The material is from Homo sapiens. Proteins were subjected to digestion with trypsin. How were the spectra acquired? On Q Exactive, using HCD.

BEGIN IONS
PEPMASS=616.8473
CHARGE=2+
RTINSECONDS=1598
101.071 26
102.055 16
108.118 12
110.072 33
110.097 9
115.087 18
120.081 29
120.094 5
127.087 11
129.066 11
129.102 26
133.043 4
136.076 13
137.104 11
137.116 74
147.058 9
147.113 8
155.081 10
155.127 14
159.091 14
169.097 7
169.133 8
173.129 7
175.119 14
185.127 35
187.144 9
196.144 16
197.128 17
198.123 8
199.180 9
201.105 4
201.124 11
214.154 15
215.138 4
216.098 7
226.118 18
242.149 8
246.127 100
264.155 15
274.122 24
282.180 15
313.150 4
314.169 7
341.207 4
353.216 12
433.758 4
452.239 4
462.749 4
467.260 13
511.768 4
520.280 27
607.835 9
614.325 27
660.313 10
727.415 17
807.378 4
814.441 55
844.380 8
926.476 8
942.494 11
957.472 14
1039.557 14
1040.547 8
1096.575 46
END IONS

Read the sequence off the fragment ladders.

The precursor at m/z 616.8473 with charge 2+ has a neutral mass of 1231.680 Da.

y series, read from the C-terminus, beginning at water plus a proton (19.018):
y1 185.127: +166.109 = R(+10.01)
y2 282.180: +97.053 = P
y3 353.216: +71.036 = A
y4 467.260: +114.044 = N
y5 614.325: +147.065 = F
y6 727.415: +113.090 = L/I
y7 814.441: +87.026 = S
y8 942.494: +128.053 = Q
y9 1039.557: +97.063 = P
y10 1096.575: +57.018 = G
Beyond the last y ion, up to the whole peptide (MH+): 136.11 = K(+8.01)

We match the spectrum to K[Label:13C(6)15N(2)]GPQSLFNAPR[Label:13C(6)15N(4)], calculated mass 1231.679 Da. Caveat: nothing in these steps tells L from I.

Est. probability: 99%
Fragment assignments: [(185.127, "y1 +R[Label:13C(6)15N(4)]"), (282.180, "y2 +P"), (353.216, "y3 +A"), (467.260, "y4 +N"), (614.325, "y5 +F"), (727.415, "y6 +L"), (814.441, "y7 +S"), (942.494, "y8 +Q"), (1039.557, "y9 +P"), (520.280, "y9(2+)"), (1096.575, "y10 +G"), (462.749, "y8-H2O(2+)"), (511.768, "y9-NH3(2+)"), (607.835, "precursor-H2O(2+)"), (313.150, "internal PQS"), (101.071, "Imm-Q"), (120.081, "Imm-F")]